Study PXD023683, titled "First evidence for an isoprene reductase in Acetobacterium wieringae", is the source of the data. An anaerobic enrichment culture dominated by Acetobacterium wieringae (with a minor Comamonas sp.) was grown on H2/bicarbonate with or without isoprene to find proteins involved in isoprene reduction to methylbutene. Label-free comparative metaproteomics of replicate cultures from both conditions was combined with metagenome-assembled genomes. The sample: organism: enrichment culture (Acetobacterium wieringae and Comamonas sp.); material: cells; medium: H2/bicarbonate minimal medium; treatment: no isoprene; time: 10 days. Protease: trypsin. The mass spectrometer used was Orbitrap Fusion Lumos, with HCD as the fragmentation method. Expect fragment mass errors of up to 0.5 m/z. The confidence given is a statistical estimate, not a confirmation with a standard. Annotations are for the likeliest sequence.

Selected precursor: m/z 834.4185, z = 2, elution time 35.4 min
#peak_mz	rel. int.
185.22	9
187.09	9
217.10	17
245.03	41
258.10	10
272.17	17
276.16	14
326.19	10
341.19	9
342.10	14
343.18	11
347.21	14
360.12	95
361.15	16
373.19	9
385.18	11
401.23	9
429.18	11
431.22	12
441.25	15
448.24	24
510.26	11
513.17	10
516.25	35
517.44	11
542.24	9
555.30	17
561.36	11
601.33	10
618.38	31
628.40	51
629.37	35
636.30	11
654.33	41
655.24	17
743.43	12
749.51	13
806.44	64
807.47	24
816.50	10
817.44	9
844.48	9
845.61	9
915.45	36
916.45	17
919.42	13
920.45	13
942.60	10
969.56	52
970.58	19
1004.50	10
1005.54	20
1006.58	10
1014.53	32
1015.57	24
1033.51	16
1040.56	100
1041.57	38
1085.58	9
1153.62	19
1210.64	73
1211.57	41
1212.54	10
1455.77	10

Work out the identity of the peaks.
628.40 [y5], 743.43 [y6 +D], 844.48 [y7 +T], 915.45 [y8 +A], 1014.53 [y9 +V], 1455.77 [y13], 326.19 [b3 +[-17.0265]-QTL], 441.25 [b4 +D], 555.30 [b5 +N], 654.33 [b6 +V], 1040.56 [b10], 385.18 [y3-NH3], 1210.64 [y11-NH3], 636.30 [b6-H2O], 806.44 [b8-H2O], 185.22 [a2], 655.24 [b6 M+1], 916.45 [y8 M+1], 1015.57 [y9 M+1], 1041.57 [b10 M+1], 1211.57 [y11-NH3 M+1]

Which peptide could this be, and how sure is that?
[-17.0265]-QTLDNVVATDPENIR - confident

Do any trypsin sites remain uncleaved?
No missed sites.

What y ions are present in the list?
y5, y6, y7, y8, y9 and y13.

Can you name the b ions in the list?
b3, b4, b5, b6 and b10.

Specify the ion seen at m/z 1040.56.
At m/z 1040.56 the ion is b10, which denotes the first 10 residues (QTLDNVVATD), charge 1+.